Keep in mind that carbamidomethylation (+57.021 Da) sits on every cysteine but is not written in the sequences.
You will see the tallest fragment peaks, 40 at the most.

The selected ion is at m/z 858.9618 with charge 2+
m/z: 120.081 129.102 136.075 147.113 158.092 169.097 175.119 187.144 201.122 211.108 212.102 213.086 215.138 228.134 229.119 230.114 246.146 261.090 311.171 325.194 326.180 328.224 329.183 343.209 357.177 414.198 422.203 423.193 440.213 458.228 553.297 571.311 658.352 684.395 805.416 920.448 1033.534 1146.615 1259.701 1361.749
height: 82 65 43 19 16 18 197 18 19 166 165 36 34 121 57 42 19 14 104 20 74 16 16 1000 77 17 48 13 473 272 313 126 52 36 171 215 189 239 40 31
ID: (+42.01)-SVQTLLLDFSIDPAR
Assignment confidence: 0.99
Formula: C77H125N19O25 | Intensity explained: 92% | Backbone bonds with an ion: 12 of 14 | Measured neutral mass: 1715.909 Da
Assignments:
mz,ion
175.119,y1
343.209,y3
658.352,y6
805.416,y7
920.448,y8
1033.534,y9
229.119,b2
357.177,b3
458.228,b4
571.311,b5
684.395,b6
1146.615,b10
1259.701,b11
158.092,y1-17
326.180,y3-17
211.108,b2-18
440.213,b4-18
553.297,b5-18
201.122,a2
329.183,a3
169.097,int. PA
187.144,int. TL-28
212.102,int. QT-18
213.086,int. DP
215.138,int. TL
228.134,int. VQ
230.114,int. QT
328.224,int. TLL
120.081,F immonium

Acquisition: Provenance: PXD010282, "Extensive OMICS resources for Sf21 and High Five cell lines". Species in the dataset: Spodoptera frugiperda and Trichoplusia ni. Experimental condition: strain: Sf21; material: cells; extract: tryptic peptides, high pH reversed-phase prefractionated; method: MaxQuant Andromeda peak list, HCD FTMS. The digestion used trypsin. Fragment m/z values are singly charged equivalents where a charge could be assigned, and as recorded otherwise.